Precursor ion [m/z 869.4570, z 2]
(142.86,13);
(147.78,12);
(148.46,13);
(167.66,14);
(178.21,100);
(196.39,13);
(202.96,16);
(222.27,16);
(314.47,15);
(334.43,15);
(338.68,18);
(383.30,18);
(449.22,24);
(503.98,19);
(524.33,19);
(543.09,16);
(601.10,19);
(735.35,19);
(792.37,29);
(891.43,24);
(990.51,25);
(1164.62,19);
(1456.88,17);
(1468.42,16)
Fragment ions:
735.35  y7
792.37  y8
891.43  y9
990.51  y10
Matches: {"VTPGFFVVVGSTEAEAK": "very likely, 90%"}
Mods: none | Calculated mass: 1736.8985 Da | Share of listed intensity explained: 19% | Backbone bonds with an ion: 4 of 16 | From protein: Nitrilotriacetate monooxygenase component A (MSMEG_4085, A0QZM9) | Species: Mycolicibacterium smegmatis | Order not fixed by the main ion series: V1-V7, S11-K17

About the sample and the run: The sample material stems from Mycolicibacterium smegmatis. FLAG pull-downs were used to find interaction partners of the essential transcription factor CarD and of ApeB in Mycobacterium smegmatis. Eluates from CarD-FLAG, ApeB-FLAG and untagged wild-type strains were analysed at exponential and stationary growth phase, one run each. The sample: material: cells; genotype: wild type (untagged); time: stationary phase (24 h); medium: Middlebrook 7H9 with 0.2% glycerol and 0.05% Tween 80; extract: anti-FLAG immunoprecipitation eluate. The proteins underwent trypsin digestion. Instrument used: Orbitrap Fusion Lumos. Fragmentation used: HCD.